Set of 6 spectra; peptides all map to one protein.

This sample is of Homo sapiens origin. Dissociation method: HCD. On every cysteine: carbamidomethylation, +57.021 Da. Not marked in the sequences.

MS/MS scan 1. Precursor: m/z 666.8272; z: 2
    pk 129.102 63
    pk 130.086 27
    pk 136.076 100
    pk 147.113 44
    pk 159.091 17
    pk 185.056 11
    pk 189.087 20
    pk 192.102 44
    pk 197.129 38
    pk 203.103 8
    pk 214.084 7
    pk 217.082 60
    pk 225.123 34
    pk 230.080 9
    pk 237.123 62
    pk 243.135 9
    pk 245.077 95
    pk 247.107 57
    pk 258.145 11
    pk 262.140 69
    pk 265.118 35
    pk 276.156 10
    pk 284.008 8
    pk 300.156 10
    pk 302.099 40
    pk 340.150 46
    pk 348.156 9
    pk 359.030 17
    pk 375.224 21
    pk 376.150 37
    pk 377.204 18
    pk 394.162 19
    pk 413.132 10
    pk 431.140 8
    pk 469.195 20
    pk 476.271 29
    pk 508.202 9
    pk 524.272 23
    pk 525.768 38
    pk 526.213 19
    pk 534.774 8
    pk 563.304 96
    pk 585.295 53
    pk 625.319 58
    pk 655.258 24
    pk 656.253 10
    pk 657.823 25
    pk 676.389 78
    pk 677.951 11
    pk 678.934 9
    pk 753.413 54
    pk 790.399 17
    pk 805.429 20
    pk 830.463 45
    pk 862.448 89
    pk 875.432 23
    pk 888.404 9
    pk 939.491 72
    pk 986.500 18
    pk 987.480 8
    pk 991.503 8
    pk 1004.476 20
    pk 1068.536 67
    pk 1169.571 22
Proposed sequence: YTEWKTFTEK (0.99)
Fragment ions:
    pk 129.102 63 <y1-H2O>
    pk 130.086 27 <y1-NH3>
    pk 136.076 100 <immonium Y>
    pk 147.113 44 <y1>
    pk 159.091 17 <immonium W>
    pk 185.056 11 <unknown>
    pk 189.087 20 <unknown>
    pk 192.102 44 <unknown>
    pk 197.129 38 <unknown>
    pk 203.103 8 <unknown>
    pk 214.084 7 <unknown>
    pk 217.082 60 <unknown>
    pk 225.123 34 <unknown>
    pk 230.080 9 <unknown>
    pk 237.123 62 <a2>
    pk 243.135 9 <unknown>
    pk 245.077 95 <unknown>
    pk 247.107 57 <b2-H2O>
    pk 258.145 11 <y2-H2O>
    pk 262.140 69 <unknown>
    pk 265.118 35 <b2>
    pk 276.156 10 <y2>
    pk 284.008 8 <unknown>
    pk 300.156 10 <unknown>
    pk 302.099 40 <unknown>
    pk 340.150 46 <unknown>
    pk 348.156 9 <unknown>
    pk 359.030 17 <unknown>
    pk 375.224 21 <unknown>
    pk 376.150 37 <b3-H2O>
    pk 377.204 18 <y3>
    pk 394.162 19 <b3>
    pk 413.132 10 <unknown>
    pk 431.140 8 <unknown>
    pk 469.195 20 <unknown>
    pk 476.271 29 <unknown>
    pk 508.202 9 <unknown>
    pk 524.272 23 <y4>
    pk 525.768 38 <y8-H2O++>
    pk 526.213 19 <unknown>
    pk 534.774 8 <y8++>
    pk 563.304 96 <unknown>
    pk 585.295 53 <y9++>
    pk 625.319 58 <y5>
    pk 655.258 24 <unknown>
    pk 656.253 10 <unknown>
    pk 657.823 25 <parent-H2O++>
    pk 676.389 78 <unknown>
    pk 677.951 11 <unknown>
    pk 678.934 9 <unknown>
    pk 753.413 54 <y6>
    pk 790.399 17 <unknown>
    pk 805.429 20 <unknown>
    pk 830.463 45 <unknown>
    pk 862.448 89 <unknown>
    pk 875.432 23 <unknown>
    pk 888.404 9 <unknown>
    pk 939.491 72 <y7>
    pk 986.500 18 <unknown>
    pk 987.480 8 <unknown>
    pk 991.503 8 <unknown>
    pk 1004.476 20 <unknown>
    pk 1068.536 67 <y8>
    pk 1169.571 22 <y9>

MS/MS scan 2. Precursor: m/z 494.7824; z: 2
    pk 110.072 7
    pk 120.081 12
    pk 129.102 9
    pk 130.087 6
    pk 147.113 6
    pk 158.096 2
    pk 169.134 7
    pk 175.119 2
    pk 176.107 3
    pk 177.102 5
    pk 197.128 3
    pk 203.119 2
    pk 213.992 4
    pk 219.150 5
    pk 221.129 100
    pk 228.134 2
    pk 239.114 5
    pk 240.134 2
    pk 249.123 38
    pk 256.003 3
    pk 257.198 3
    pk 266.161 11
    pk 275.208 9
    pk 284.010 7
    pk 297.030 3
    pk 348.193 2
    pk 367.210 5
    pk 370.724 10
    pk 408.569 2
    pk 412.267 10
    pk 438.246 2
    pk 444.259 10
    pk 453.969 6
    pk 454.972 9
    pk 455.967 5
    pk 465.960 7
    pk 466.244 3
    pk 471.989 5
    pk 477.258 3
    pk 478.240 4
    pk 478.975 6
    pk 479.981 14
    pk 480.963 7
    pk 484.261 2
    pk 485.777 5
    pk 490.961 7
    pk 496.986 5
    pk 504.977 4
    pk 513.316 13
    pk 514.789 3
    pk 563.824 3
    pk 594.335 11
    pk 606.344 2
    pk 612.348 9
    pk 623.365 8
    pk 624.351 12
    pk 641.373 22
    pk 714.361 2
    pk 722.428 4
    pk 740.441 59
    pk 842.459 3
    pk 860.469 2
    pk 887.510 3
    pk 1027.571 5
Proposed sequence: TFVQTHKK (0.99)
Fragment ions:
    pk 110.072 7 <immonium H>
    pk 120.081 12 <immonium F>
    pk 129.102 9 <y1-H2O>
    pk 130.087 6 <y1-NH3>
    pk 147.113 6 <y1>
    pk 158.096 2 <unknown>
    pk 169.134 7 <unknown>
    pk 175.119 2 <unknown>
    pk 176.107 3 <unknown>
    pk 177.102 5 <unknown>
    pk 197.128 3 <unknown>
    pk 203.119 2 <unknown>
    pk 213.992 4 <unknown>
    pk 219.150 5 <unknown>
    pk 221.129 100 <a2>
    pk 228.134 2 <internal-VQ>
    pk 239.114 5 <internal-TH>
    pk 240.134 2 <unknown>
    pk 249.123 38 <b2>
    pk 256.003 3 <unknown>
    pk 257.198 3 <y2-H2O>
    pk 266.161 11 <internal-HK>
    pk 275.208 9 <y2>
    pk 284.010 7 <unknown>
    pk 297.030 3 <unknown>
    pk 348.193 2 <b3>
    pk 367.210 5 <internal-THK>
    pk 370.724 10 <y6++>
    pk 408.569 2 <unknown>
    pk 412.267 10 <y3>
    pk 438.246 2 <unknown>
    pk 444.259 10 <y7++>
    pk 453.969 6 <unknown>
    pk 454.972 9 <unknown>
    pk 455.967 5 <unknown>
    pk 465.960 7 <unknown>
    pk 466.244 3 <internal-VQTH>
    pk 471.989 5 <unknown>
    pk 477.258 3 <unknown>
    pk 478.240 4 <unknown>
    pk 478.975 6 <unknown>
    pk 479.981 14 <unknown>
    pk 480.963 7 <unknown>
    pk 484.261 2 <unknown>
    pk 485.777 5 <parent-H2O++>
    pk 490.961 7 <unknown>
    pk 496.986 5 <unknown>
    pk 504.977 4 <unknown>
    pk 513.316 13 <y4>
    pk 514.789 3 <unknown>
    pk 563.824 3 <unknown>
    pk 594.335 11 <unknown>
    pk 606.344 2 <unknown>
    pk 612.348 9 <unknown>
    pk 623.365 8 <y5-H2O>
    pk 624.351 12 <y5-NH3>
    pk 641.373 22 <y5>
    pk 714.361 2 <b6>
    pk 722.428 4 <y6-H2O>
    pk 740.441 59 <y6>
    pk 842.459 3 <b7>
    pk 860.469 2 <unknown>
    pk 887.510 3 <y7>
    pk 1027.571 5 <unknown>

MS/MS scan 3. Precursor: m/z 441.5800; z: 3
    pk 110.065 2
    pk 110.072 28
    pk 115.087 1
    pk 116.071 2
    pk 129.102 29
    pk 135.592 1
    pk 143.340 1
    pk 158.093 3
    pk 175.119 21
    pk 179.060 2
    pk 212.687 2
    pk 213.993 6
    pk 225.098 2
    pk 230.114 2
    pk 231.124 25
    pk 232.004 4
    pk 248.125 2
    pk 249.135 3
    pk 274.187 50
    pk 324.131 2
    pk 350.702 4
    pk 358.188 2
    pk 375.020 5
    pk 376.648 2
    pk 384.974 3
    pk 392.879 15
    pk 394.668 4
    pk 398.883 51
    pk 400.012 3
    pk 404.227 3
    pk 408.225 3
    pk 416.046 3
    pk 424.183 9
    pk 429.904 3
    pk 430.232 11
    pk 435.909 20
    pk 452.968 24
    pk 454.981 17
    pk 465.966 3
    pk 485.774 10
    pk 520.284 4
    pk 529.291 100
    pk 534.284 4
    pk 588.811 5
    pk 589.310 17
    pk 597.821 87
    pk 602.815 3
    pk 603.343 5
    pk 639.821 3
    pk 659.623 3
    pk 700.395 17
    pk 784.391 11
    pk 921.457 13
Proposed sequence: KHSNRPSIEVR (0.99)
Fragment ions:
    pk 110.065 2 <unknown>
    pk 110.072 28 <immonium H>
    pk 115.087 1 <unknown>
    pk 116.071 2 <unknown>
    pk 129.102 29 <unknown>
    pk 135.592 1 <unknown>
    pk 143.340 1 <unknown>
    pk 158.093 3 <y1-NH3>
    pk 175.119 21 <y1>
    pk 179.060 2 <unknown>
    pk 212.687 2 <unknown>
    pk 213.993 6 <unknown>
    pk 225.098 2 <internal-HS>
    pk 230.114 2 <unknown>
    pk 231.124 25 <unknown>
    pk 232.004 4 <unknown>
    pk 248.125 2 <unknown>
    pk 249.135 3 <b2-NH3>
    pk 274.187 50 <y2>
    pk 324.131 2 <unknown>
    pk 350.702 4 <y6++>
    pk 358.188 2 <unknown>
    pk 375.020 5 <unknown>
    pk 376.648 2 <unknown>
    pk 384.974 3 <unknown>
    pk 392.879 15 <unknown>
    pk 394.668 4 <unknown>
    pk 398.883 51 <y10+++>
    pk 400.012 3 <unknown>
    pk 404.227 3 <unknown>
    pk 408.225 3 <unknown>
    pk 416.046 3 <unknown>
    pk 424.183 9 <unknown>
    pk 429.904 3 <unknown>
    pk 430.232 11 <unknown>
    pk 435.909 20 <parent-NH3+++>
    pk 452.968 24 <unknown>
    pk 454.981 17 <unknown>
    pk 465.966 3 <unknown>
    pk 485.774 10 <y8++>
    pk 520.284 4 <y9-H2O++>
    pk 529.291 100 <y9++>
    pk 534.284 4 <unknown>
    pk 588.811 5 <y10-H2O++>
    pk 589.310 17 <y10-NH3++>
    pk 597.821 87 <y10++>
    pk 602.815 3 <unknown>
    pk 603.343 5 <y5>
    pk 639.821 3 <unknown>
    pk 659.623 3 <unknown>
    pk 700.395 17 <y6>
    pk 784.391 11 <unknown>
    pk 921.457 13 <unknown>

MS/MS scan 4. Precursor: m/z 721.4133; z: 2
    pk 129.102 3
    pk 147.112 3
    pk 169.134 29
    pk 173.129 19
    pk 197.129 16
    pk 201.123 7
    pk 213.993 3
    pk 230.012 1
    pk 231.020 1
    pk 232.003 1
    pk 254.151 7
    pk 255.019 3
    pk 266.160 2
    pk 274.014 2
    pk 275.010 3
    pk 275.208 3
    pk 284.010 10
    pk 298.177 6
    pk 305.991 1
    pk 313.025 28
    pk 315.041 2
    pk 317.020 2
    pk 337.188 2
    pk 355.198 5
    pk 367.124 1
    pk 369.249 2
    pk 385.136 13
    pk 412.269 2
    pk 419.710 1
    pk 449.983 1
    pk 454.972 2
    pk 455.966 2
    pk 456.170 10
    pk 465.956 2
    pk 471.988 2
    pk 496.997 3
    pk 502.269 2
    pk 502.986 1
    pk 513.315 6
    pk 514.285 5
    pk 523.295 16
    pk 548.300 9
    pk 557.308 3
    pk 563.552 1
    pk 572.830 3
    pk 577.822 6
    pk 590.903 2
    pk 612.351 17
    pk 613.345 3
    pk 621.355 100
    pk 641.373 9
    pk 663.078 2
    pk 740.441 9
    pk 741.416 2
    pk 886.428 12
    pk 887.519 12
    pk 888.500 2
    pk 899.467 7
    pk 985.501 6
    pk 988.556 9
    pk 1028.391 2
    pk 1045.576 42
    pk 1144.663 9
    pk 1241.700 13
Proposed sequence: SLPVGTFVQTHKK (0.99)
Fragment ions:
    pk 129.102 3 <y1-H2O>
    pk 147.112 3 <y1>
    pk 169.134 29 <internal-PV-CO>
    pk 173.129 19 <a2>
    pk 197.129 16 <internal-PV>
    pk 201.123 7 <b2>
    pk 213.993 3 <unknown>
    pk 230.012 1 <unknown>
    pk 231.020 1 <unknown>
    pk 232.003 1 <unknown>
    pk 254.151 7 <internal-PVG>
    pk 255.019 3 <unknown>
    pk 266.160 2 <internal-HK>
    pk 274.014 2 <unknown>
    pk 275.010 3 <unknown>
    pk 275.208 3 <y2>
    pk 284.010 10 <unknown>
    pk 298.177 6 <b3>
    pk 305.991 1 <unknown>
    pk 313.025 28 <unknown>
    pk 315.041 2 <unknown>
    pk 317.020 2 <unknown>
    pk 337.188 2 <unknown>
    pk 355.198 5 <internal-PVGT>
    pk 367.124 1 <unknown>
    pk 369.249 2 <unknown>
    pk 385.136 13 <unknown>
    pk 412.269 2 <y3>
    pk 419.710 1 <unknown>
    pk 449.983 1 <unknown>
    pk 454.972 2 <unknown>
    pk 455.966 2 <unknown>
    pk 456.170 10 <unknown>
    pk 465.956 2 <unknown>
    pk 471.988 2 <unknown>
    pk 496.997 3 <unknown>
    pk 502.269 2 <internal-PVGTF>
    pk 502.986 1 <unknown>
    pk 513.315 6 <y4>
    pk 514.285 5 <y9-H2O++>
    pk 523.295 16 <y9++>
    pk 548.300 9 <unknown>
    pk 557.308 3 <unknown>
    pk 563.552 1 <unknown>
    pk 572.830 3 <y10++>
    pk 577.822 6 <unknown>
    pk 590.903 2 <unknown>
    pk 612.351 17 <y11-H2O++>
    pk 613.345 3 <unknown>
    pk 621.355 100 <y11++>
    pk 641.373 9 <y5>
    pk 663.078 2 <unknown>
    pk 740.441 9 <y6>
    pk 741.416 2 <unknown>
    pk 886.428 12 <unknown>
    pk 887.519 12 <y7>
    pk 888.500 2 <unknown>
    pk 899.467 7 <unknown>
    pk 985.501 6 <unknown>
    pk 988.556 9 <y8>
    pk 1028.391 2 <unknown>
    pk 1045.576 42 <y9>
    pk 1144.663 9 <y10>
    pk 1241.700 13 <y11>

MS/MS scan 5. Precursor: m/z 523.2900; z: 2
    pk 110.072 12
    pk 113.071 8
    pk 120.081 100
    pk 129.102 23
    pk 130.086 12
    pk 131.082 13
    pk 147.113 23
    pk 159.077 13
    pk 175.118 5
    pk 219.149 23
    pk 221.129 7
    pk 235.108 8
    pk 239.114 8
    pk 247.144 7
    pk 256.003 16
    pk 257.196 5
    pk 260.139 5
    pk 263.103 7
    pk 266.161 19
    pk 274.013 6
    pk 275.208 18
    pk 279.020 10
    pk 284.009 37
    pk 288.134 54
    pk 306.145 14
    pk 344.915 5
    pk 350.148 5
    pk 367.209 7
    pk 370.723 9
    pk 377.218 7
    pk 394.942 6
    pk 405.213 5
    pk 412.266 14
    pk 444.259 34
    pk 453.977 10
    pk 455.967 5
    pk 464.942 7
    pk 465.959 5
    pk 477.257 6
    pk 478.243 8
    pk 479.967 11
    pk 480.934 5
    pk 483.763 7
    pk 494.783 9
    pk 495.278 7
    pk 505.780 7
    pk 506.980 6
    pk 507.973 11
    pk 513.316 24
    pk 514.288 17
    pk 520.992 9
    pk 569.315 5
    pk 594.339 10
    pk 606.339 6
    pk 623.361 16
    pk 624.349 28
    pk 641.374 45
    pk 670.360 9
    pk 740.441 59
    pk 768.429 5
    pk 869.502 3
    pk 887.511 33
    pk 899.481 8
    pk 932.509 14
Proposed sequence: GTFVQTHKK (0.90)
Fragment ions:
    pk 110.072 12 <immonium H>
    pk 113.071 8 <unknown>
    pk 120.081 100 <immonium F>
    pk 129.102 23 <y1-H2O>
    pk 130.086 12 <y1-NH3>
    pk 131.082 13 <a2>
    pk 147.113 23 <y1>
    pk 159.077 13 <b2>
    pk 175.118 5 <unknown>
    pk 219.149 23 <internal-FV-CO>
    pk 221.129 7 <unknown>
    pk 235.108 8 <unknown>
    pk 239.114 8 <internal-TH>
    pk 247.144 7 <internal-FV>
    pk 256.003 16 <unknown>
    pk 257.196 5 <y2-H2O>
    pk 260.139 5 <unknown>
    pk 263.103 7 <unknown>
    pk 266.161 19 <internal-HK>
    pk 274.013 6 <unknown>
    pk 275.208 18 <y2>
    pk 279.020 10 <unknown>
    pk 284.009 37 <unknown>
    pk 288.134 54 <b3-H2O>
    pk 306.145 14 <b3>
    pk 344.915 5 <unknown>
    pk 350.148 5 <unknown>
    pk 367.209 7 <internal-THK>
    pk 370.723 9 <y6++>
    pk 377.218 7 <a4>
    pk 394.942 6 <unknown>
    pk 405.213 5 <b4>
    pk 412.266 14 <y3>
    pk 444.259 34 <y7++>
    pk 453.977 10 <unknown>
    pk 455.967 5 <unknown>
    pk 464.942 7 <unknown>
    pk 465.959 5 <unknown>
    pk 477.257 6 <unknown>
    pk 478.243 8 <unknown>
    pk 479.967 11 <unknown>
    pk 480.934 5 <unknown>
    pk 483.763 7 <unknown>
    pk 494.783 9 <y8++>
    pk 495.278 7 <unknown>
    pk 505.780 7 <unknown>
    pk 506.980 6 <unknown>
    pk 507.973 11 <unknown>
    pk 513.316 24 <y4>
    pk 514.288 17 <parent-H2O++>
    pk 520.992 9 <unknown>
    pk 569.315 5 <unknown>
    pk 594.339 10 <unknown>
    pk 606.339 6 <unknown>
    pk 623.361 16 <y5-H2O>
    pk 624.349 28 <y5-NH3>
    pk 641.374 45 <y5>
    pk 670.360 9 <unknown>
    pk 740.441 59 <y6>
    pk 768.429 5 <unknown>
    pk 869.502 3 <y7-H2O>
    pk 887.511 33 <y7>
    pk 899.481 8 <b8>
    pk 932.509 14 <unknown>

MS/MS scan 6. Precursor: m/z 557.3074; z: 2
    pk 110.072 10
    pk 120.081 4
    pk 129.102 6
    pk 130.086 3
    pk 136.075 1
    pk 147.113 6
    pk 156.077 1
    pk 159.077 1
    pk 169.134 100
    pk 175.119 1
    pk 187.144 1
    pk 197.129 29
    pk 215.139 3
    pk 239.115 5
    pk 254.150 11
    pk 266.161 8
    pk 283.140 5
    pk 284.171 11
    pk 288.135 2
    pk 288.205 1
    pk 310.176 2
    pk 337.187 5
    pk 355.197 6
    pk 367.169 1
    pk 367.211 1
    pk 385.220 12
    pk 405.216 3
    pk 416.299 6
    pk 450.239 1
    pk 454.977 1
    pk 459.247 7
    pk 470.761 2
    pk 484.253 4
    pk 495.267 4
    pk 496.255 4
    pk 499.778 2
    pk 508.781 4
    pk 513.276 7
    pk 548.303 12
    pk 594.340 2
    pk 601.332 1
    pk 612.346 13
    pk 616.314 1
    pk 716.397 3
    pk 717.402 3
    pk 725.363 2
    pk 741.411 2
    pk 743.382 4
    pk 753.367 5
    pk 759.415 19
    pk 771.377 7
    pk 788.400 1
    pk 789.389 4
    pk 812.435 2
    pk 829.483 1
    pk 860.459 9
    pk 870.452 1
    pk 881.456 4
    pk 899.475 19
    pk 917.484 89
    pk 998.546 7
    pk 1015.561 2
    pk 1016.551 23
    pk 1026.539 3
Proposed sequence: PVGTFVQTHK (0.99)
Fragment ions:
    pk 110.072 10 <immonium H>
    pk 120.081 4 <immonium F>
    pk 129.102 6 <y1-H2O>
    pk 130.086 3 <y1-NH3>
    pk 136.075 1 <unknown>
    pk 147.113 6 <y1>
    pk 156.077 1 <unknown>
    pk 159.077 1 <internal-GT>
    pk 169.134 100 <a2>
    pk 175.119 1 <unknown>
    pk 187.144 1 <unknown>
    pk 197.129 29 <b2>
    pk 215.139 3 <unknown>
    pk 239.115 5 <internal-TH>
    pk 254.150 11 <b3>
    pk 266.161 8 <y2-H2O>
    pk 283.140 5 <unknown>
    pk 284.171 11 <y2>
    pk 288.135 2 <unknown>
    pk 288.205 1 <unknown>
    pk 310.176 2 <unknown>
    pk 337.187 5 <b4-H2O>
    pk 355.197 6 <b4>
    pk 367.169 1 <unknown>
    pk 367.211 1 <y3-H2O>
    pk 385.220 12 <y3>
    pk 405.216 3 <internal-VGTF>
    pk 416.299 6 <unknown>
    pk 450.239 1 <y8-H2O++>
    pk 454.977 1 <unknown>
    pk 459.247 7 <y8++>
    pk 470.761 2 <unknown>
    pk 484.253 4 <b9++>
    pk 495.267 4 <y4-H2O>
    pk 496.255 4 <y4-NH3>
    pk 499.778 2 <y9-H2O++>
    pk 508.781 4 <y9++>
    pk 513.276 7 <y4>
    pk 548.303 12 <parent-H2O++>
    pk 594.340 2 <y5-H2O>
    pk 601.332 1 <b6>
    pk 612.346 13 <y5>
    pk 616.314 1 <unknown>
    pk 716.397 3 <unknown>
    pk 717.402 3 <unknown>
    pk 725.363 2 <unknown>
    pk 741.411 2 <y6-H2O>
    pk 743.382 4 <unknown>
    pk 753.367 5 <unknown>
    pk 759.415 19 <y6>
    pk 771.377 7 <unknown>
    pk 788.400 1 <unknown>
    pk 789.389 4 <unknown>
    pk 812.435 2 <b8-H2O>
    pk 829.483 1 <unknown>
    pk 860.459 9 <y7>
    pk 870.452 1 <unknown>
    pk 881.456 4 <unknown>
    pk 899.475 19 <y8-H2O>
    pk 917.484 89 <y8>
    pk 998.546 7 <y9-H2O>
    pk 1015.561 2 <unknown>
    pk 1016.551 23 <y9>
    pk 1026.539 3 <unknown>

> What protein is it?
Transcription elongation factor A N-terminal and central domain-containing protein 2 (TCEANC2, Q96MN5).

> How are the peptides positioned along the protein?
YTEWKTFTEK (104-113), KHSNRPSIEVR (113-123), SLPVGTFVQTHKK (196-208), PVGTFVQTHK (198-207), GTFVQTHKK (200-208), TFVQTHKK (201-208).

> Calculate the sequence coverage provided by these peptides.
33 of 208 amino acid residues (16%).